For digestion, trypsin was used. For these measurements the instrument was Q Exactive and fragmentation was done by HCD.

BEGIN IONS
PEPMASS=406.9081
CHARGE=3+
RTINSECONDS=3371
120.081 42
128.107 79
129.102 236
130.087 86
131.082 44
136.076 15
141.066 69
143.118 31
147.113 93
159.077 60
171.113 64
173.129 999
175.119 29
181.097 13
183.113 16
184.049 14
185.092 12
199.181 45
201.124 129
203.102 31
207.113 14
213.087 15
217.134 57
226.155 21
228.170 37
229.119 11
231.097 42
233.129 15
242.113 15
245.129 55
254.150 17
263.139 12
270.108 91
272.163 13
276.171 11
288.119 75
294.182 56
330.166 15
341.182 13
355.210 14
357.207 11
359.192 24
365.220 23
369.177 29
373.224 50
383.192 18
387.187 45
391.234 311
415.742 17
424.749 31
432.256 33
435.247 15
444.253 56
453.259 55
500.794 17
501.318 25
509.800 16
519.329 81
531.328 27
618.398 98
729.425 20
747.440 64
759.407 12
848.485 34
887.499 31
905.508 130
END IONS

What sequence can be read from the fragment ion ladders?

The precursor appears at m/z 406.9081 with charge 3+; its neutral mass is 1217.702 Da.

In the y series, reading runs from the C-terminus and begins at water plus a proton (19.018):
y1 147.113: +128.095 = K
y2 294.182: +147.069 = F
y3 391.234: +97.052 = P
y4 519.329: +128.095 = K
y5 618.398: +99.069 = V
y6 747.440: +129.042 = E
y7 848.485: +101.045 = T
y8 905.508: +57.023 = G
From: last y ion; to: whole peptide (MH+); difference: 313.20 = a gap of unknown composition

Together the steps give [313.20 Da]GTEVKPFK, with each open stretch written as its mass.

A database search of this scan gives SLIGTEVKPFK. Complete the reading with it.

SLI accounts for the 313.20 gap (calc. 313.200).
Total: 1217.702 Da calculated, 1217.702 Da from the precursor.

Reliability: very strong
Assigned peaks: 173.13 (a_2); 391.23 (y_3); 129.10 (y_1-H2O); 905.51 (y_8); 201.12 (b_2); 618.40 (y_5); 147.11 (y_1); 270.11 (internal GTE-H2O); 130.09 (y_1-NH3); 519.33 (y_4); 288.12 (internal GTE); 141.07 (internal GT-H2O); 171.11 (internal IG); 747.44 (y_6); 159.08 (internal GT); 217.13 (internal PF-CO); 294.18 (y_2); 444.25 (y_8-H2O²⁺); 245.13 (internal PF); 453.26 (y_8²⁺); 373.22 (y_3-H2O); 387.19 (internal GTEV); 131.08 (internal GT-CO); 231.10 (internal TE); 120.08 (immonium F); 228.17 (internal VK); 848.49 (y_7); 887.50 (y_8-H2O); 203.10 (internal TE-CO); 143.12 (internal IG-CO); 424.75 (y_7²⁺); 501.32 (y_4-H2O); 365.22 (y_6-H2O²⁺); 226.16 (internal KP); 729.43 (y_6-H2O); 500.79 (y_9-H2O²⁺); 415.74 (y_7-H2O²⁺); 254.15 (internal IGT-H2O); 183.11 (b_2-H2O); 509.80 (y_9²⁺); 213.09 (internal TE-H2O); 330.17 (internal TEV); 272.16 (internal IGT); 276.17 (y_2-H2O); 229.12 (internal EV)